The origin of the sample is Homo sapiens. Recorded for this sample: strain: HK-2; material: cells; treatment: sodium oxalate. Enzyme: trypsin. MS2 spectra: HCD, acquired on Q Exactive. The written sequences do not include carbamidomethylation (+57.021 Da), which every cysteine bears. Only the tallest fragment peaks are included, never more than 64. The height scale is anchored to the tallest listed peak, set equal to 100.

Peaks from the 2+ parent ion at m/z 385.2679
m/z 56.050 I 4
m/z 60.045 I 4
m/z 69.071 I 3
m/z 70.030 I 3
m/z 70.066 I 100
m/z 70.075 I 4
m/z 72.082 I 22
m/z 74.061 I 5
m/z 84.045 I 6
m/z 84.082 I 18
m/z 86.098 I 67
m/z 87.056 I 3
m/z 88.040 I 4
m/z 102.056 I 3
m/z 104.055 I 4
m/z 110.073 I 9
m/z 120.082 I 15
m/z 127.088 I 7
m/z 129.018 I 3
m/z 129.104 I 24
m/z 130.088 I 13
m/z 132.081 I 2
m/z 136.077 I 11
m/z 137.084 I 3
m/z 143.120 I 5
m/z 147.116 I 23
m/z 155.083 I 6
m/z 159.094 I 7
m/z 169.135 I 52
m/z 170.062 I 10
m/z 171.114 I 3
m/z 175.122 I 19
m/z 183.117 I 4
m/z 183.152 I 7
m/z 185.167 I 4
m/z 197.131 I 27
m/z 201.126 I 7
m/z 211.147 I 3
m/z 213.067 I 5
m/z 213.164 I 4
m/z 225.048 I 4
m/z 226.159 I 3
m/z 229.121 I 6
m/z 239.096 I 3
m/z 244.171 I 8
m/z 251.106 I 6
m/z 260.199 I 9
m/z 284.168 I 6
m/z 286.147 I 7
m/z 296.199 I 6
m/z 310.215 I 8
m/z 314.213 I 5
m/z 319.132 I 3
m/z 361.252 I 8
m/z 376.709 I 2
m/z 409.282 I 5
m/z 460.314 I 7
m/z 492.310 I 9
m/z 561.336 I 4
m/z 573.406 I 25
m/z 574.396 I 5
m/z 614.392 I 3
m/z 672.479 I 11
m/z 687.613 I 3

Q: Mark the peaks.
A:
y1 +K: 147.116
y2 +L: 260.199
y3 +T: 361.252
y4 +V: 460.314
y5 +I: 573.406
y6 +V: 672.479
b2 +PV: 197.131
b3 +I: 310.215
b4 +V: 409.282
y1-H2O: 129.104
y1-NH3: 130.088
b5-H2O: 492.310
a2: 169.135
int. VI-CO: 185.167
int. VT: 201.126
int. VI: 213.164
int. IVT-H2O: 296.199
int. IVT: 314.213
immonium P: 70.066
immonium V: 72.082
immonium T: 74.061
immonium K-NH3: 84.082
immonium L/I: 86.098

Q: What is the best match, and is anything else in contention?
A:
1) PVIVTLK [strong, 95%]